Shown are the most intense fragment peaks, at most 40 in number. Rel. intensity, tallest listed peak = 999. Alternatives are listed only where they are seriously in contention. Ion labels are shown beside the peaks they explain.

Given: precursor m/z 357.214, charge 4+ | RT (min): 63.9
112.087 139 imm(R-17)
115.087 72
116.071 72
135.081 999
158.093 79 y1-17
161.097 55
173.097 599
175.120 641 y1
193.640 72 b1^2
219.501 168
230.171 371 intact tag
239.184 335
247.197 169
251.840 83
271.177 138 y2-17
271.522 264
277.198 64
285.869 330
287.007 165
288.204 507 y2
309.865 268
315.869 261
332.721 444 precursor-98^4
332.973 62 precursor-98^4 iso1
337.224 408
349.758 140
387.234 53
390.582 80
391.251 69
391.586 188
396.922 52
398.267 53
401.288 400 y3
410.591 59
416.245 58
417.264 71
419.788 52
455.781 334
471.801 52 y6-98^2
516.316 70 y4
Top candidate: [TMT6plex]-RK[TMT6plex]S[Phospho]DLLR, secure
Modifications: a TMT 6/10/11-plex tag on the N-terminus, a TMT 6/10/11-plex tag on K2 and phosphorylation on S3; Elemental formula: C53[13C]8H111N16[15N]2O18P; Monoisotopic mass: 1424.8270 Da; Bonds covered: 5 of 6; Protein match: BTB/POZ domain-containing protein KCTD16 (Kctd16, Q5DTY9); Protein's organism: Mus musculus; Measured neutral mass: 1424.827 Da

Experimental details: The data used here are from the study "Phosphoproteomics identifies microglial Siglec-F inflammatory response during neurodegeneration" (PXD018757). The biological source of the sample is Mus musculus. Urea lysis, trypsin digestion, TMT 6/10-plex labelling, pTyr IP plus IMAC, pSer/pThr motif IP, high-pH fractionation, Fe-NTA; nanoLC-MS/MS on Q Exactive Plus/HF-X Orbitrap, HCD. The sample: method: TMT labelled, phosphopeptide enrichment, LC-MS/MS. Digested with trypsin. Which fragmentation method? HCD.